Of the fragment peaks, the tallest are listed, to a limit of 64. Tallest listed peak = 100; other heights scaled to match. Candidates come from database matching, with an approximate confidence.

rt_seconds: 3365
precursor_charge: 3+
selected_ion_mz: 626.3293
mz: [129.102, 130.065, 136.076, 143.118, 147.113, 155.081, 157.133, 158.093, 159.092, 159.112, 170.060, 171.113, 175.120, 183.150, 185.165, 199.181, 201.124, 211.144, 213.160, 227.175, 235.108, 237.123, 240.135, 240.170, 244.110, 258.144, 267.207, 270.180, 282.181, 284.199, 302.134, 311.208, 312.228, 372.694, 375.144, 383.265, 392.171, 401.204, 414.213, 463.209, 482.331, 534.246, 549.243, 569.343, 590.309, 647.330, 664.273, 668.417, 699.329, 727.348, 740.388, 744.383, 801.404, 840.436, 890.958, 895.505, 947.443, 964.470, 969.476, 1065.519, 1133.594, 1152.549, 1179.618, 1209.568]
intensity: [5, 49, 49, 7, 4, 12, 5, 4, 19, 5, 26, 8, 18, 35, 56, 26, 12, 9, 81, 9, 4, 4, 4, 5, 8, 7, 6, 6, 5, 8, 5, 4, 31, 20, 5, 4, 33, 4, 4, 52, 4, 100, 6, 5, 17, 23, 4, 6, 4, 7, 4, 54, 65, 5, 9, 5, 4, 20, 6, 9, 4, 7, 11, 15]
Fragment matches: 175.120 [y1 +R], 392.171 [y3 +GC(cam)], 463.209 [y4 +A], 534.246 [y5 +A], 647.330 [y6 +I], 744.383 [y7 +P], 372.694 [y7^2], 801.404 [y8 +G], 401.204 [y8^2], 964.470 [y9 +Y], 1065.519 [y10 +T], 1152.549 [y11 +S], 1209.568 [y12 +G], 213.160 [b2 +VL], 312.228 [b3 +V], 482.331 [b5 +LG], 668.417 [b6 +W], 1133.594 [b11], 158.093 [y1-NH3], 375.144 [y3-NH3], 947.443 [y9-NH3], 895.505 [b9-H2O], 185.165 [a2], 143.118 [int LG-CO], 155.081 [int GP], 171.113 [int LG], 183.150 [int PI-CO], 211.144 [int PI], 244.110 [int GW], 270.180 [int VLG], 282.181 [int PIA], 383.265 [int LVLG], 414.213 [int LGWG], 136.076 [imm(Y)], 159.092 [imm(W)]
Proposed peptides:
  VLVLGWGSTYGPIAAGC(cam)R (99%)
Formula: C85H133N23O23S | Bonds covered: 14 of 17 | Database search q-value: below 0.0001 | Observed mass: 1875.966 Da | Residues the ladder does not order: V1-L2, L4-G5, G16-C17
Probably co-isolated: IIGLSVDPIELHDAWAK (3+), giving 147.113 [y1], 227.175 [b2], 284.199 [b3], 727.348 [y6], 840.436 [y7], 969.476 [y8], 1179.618 [y10]

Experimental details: The sample analysed here came from Frankia alni ACN14a. Recorded for this sample: strain: ACN14a. Digest: trypsin. The instrument used was Q Exactive.